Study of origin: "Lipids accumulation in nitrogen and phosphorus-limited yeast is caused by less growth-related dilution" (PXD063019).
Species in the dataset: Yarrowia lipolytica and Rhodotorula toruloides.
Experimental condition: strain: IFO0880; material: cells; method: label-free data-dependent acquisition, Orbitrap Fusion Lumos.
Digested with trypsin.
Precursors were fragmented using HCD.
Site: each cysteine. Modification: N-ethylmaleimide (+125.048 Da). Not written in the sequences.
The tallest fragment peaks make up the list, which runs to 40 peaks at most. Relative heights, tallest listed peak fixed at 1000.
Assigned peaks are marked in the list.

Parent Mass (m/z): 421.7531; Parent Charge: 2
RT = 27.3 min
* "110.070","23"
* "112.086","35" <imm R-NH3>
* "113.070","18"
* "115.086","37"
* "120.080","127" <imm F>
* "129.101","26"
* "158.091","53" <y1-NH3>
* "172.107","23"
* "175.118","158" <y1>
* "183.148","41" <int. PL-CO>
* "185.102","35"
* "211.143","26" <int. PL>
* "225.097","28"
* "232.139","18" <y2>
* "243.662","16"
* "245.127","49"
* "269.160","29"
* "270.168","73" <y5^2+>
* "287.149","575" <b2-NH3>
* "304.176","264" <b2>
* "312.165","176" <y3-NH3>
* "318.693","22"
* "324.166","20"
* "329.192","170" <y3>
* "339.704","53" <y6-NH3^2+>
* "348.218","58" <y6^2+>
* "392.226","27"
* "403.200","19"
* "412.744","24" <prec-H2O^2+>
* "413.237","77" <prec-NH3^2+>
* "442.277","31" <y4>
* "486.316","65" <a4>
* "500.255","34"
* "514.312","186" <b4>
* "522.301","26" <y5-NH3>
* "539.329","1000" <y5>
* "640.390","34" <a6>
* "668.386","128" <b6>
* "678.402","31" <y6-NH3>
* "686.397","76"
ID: FRPLPGR
Estimated confidence: confident
Modified residues: none; Chemical formula: C39H63N13O8; Bonds covered: 6 of 6; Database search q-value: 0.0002